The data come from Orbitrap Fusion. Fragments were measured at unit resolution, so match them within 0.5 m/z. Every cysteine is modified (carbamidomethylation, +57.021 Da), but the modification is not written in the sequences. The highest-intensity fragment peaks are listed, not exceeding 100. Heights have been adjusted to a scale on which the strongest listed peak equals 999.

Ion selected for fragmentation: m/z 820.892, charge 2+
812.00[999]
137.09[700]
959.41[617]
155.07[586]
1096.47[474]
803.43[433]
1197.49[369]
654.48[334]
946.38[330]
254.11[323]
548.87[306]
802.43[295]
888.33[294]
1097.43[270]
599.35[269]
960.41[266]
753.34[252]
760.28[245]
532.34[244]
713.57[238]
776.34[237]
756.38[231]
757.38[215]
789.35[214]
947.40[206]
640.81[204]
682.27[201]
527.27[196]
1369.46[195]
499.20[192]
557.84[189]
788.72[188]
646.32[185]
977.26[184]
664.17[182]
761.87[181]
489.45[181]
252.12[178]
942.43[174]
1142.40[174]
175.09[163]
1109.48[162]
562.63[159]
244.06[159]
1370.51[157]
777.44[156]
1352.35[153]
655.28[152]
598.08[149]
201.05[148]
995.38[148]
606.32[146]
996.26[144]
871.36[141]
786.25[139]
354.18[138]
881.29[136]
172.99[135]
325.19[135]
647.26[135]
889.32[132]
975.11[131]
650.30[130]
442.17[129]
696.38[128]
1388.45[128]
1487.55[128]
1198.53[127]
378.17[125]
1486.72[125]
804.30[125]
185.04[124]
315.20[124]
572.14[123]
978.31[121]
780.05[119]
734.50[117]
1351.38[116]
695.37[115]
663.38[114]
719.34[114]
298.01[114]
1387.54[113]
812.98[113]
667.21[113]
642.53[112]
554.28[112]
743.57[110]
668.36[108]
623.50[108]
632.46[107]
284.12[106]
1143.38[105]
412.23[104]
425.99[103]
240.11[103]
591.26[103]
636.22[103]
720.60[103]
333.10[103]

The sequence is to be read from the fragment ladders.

Precursor record: m/z 820.892 | charge 2+ | neutral mass 1639.769 Da.

y series, read from the C-terminus, beginning at water plus a proton (19.018):
y? 155.07: +136.05 = a gap, left open
y? 254.11: +99.04 = V
y? 325.19: +71.08 = A
y? 412.23: +87.04 = S
y? 499.20: +86.97 = S
y? 646.32: +147.12 = F
y? 760.28: +113.96 = N
y? 888.33: +128.05 = K/Q
y? 959.41: +71.08 = A
y? 1096.47: +137.06 = H
y? 1197.49: +101.02 = T
From the last y ion to the intact peptide (MH+): 443.29 = a gap, left open

Here is the b series, read from the N-terminus and starting from a proton (1.007):
b2 201.05: +200.04 = tentatively A + E, or L/I + S, or T + V, order unknown
b? 682.27: +481.22 = a gap, left open
b? 753.34: +71.07 = A
b? 881.29: +127.95 = K/Q
b? 995.38: +114.09 = N
b? 1142.40: +147.02 = F
b? 1387.54: +245.14 = tentatively M + N, order unknown
Taking water and the last b ion from MH+ leaves 235.23 = a gap, left open

The complement of y 1197.49 lies 243.24 from b 201.05: tentatively D + K/Q, or E + N, or G + W, or R + S, order unknown

Sequence with mass gaps: <gap 200.04><gap 243.24>THA(K/Q)NFSSAV<gap 136.05>.

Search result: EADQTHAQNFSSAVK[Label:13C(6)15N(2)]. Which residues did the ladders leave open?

200.04 Da is EA, whose residues add up to 200.080.
243.24 Da is DQ, whose residues add up to 243.086.
136.05 Da is K[Label:13C(6)15N(2)], whose residues add up to 136.109.
Whole peptide: calculated 1639.768 Da, measured 1639.769.

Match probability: 99%
Peak annotations:
137.09 y1-18
155.07 y1
172.99 a2
201.05 b2
254.11 y2
298.01 b3-18
325.19 y3
412.23 y4
425.99 b4-18
499.20 y5
548.87 y10(2+)
599.35 y11(2+)
646.32 y6
654.48 y12-18(2+)
663.38 y12(2+)
664.17 b6-18
682.27 b6
753.34 b7
756.38 y14(2+)
760.28 y7
812.00 parent-18(2+)
871.36 y8-17
881.29 b8
888.33 y8
889.32 y8 iso1
942.43 y9-17
959.41 y9
960.41 y9 iso1
977.26 b9-18
995.38 b9
1096.47 y10
1097.43 y10 iso1
1142.40 b10
1143.38 b10 iso1
1197.49 y11
1198.53 y11 iso1
1369.46 b13-18
1387.54 b13